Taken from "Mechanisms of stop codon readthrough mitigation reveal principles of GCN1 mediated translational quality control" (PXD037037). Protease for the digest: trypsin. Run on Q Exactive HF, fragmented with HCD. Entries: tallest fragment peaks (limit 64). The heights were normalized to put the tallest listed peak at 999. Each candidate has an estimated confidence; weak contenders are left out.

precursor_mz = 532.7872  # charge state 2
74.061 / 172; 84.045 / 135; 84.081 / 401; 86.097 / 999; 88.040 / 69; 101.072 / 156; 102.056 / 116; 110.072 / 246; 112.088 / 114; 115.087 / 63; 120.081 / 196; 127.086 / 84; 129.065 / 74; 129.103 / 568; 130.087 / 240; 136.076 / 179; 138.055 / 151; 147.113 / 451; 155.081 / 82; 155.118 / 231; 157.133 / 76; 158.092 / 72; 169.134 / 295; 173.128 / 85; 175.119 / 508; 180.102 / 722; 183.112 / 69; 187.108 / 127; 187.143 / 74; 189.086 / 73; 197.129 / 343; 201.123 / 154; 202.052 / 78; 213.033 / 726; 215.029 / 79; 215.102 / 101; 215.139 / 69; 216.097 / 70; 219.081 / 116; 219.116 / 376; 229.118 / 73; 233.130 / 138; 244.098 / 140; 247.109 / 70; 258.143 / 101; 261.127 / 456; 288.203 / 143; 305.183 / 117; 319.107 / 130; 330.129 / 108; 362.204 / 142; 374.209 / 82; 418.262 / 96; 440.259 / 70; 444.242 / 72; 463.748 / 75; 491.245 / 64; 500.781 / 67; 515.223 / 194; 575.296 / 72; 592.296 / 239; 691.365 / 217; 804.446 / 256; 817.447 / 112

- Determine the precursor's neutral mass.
  The m/z less the proton mass (1.00728), all multiplied by 2, is 1063.560 Da.

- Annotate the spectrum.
  - Imm-T, 74.061
- Imm-E-H2O, 84.045
- Imm-K-NH3, 84.081
- Imm-L/I, 86.097
- Imm-Q, 101.072
- Imm-E, 102.056
- y(1)-H2O, 129.103
- y(1)-NH3, 130.087
- y(1), 147.113
- b(2)-CH4SO, 197.129
- a(2), 233.130
- y(2)-NH3, 258.143
- b(2), 261.127
- y(3), 362.204
- b(3), 374.209
- y(4), 491.245
- y(5), 592.296
- y(6), 691.365
- y(7), 804.446

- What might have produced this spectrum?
    LM(ox)IVTESQK [very high]

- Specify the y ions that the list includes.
  y1, y3, y4, y5, y6 and y7.